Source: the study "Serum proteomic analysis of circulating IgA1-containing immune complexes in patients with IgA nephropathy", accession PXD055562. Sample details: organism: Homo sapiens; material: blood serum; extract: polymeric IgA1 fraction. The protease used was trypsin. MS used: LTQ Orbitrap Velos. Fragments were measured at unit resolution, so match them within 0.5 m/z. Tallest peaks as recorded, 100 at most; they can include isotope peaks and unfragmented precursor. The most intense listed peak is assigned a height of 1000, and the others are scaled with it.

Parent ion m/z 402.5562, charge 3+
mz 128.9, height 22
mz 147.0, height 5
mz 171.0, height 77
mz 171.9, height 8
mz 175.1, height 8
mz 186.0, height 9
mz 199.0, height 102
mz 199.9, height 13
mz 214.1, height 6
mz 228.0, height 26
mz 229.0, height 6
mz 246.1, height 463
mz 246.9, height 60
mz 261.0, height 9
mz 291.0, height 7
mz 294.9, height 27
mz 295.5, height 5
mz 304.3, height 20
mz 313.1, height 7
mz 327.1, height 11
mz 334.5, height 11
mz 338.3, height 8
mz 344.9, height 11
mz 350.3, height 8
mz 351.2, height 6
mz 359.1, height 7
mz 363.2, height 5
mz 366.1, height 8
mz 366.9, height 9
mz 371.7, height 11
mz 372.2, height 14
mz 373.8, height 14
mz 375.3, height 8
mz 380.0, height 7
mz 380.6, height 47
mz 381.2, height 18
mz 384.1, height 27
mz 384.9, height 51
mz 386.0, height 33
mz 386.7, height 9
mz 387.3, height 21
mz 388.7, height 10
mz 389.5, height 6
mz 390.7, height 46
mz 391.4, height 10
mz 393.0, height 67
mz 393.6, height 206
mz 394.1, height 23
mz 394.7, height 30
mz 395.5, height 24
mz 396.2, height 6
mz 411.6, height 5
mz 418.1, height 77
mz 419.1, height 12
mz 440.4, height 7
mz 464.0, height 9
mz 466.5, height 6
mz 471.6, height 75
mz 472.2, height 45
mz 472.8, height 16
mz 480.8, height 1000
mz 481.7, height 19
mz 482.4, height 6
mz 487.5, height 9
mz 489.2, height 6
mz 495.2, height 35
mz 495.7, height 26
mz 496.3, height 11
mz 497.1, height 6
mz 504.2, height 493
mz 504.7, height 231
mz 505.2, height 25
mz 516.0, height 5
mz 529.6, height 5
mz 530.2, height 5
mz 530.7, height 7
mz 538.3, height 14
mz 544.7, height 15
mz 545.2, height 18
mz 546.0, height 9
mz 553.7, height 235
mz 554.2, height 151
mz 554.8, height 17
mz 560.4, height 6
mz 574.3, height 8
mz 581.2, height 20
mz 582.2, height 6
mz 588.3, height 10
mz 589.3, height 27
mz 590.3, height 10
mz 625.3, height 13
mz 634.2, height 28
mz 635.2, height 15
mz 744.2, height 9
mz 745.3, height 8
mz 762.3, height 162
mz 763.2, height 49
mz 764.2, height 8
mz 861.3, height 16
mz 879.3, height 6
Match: VVKPNSYGDVK, very high
Mods: none
Chemical formula: C54H88N14O17
Calculated monoisotopic mass: 1204.6452 Da
Precursor error: +1.3 ppm
Explained intensity: 54%
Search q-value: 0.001
Neutral mass: 1204.647 Da
Termini: one end was not made by the enzyme
Annotation: 128.9 [y1-18]; 171.0 [a2]; 199.0 [b2]; 228.0 [y2-18]; 246.1 [y2]; 418.1 [y4]; 419.1 [y4 iso1]; 480.8 [b9^2]; 504.2 [y9^2]; 553.7 [y10^2]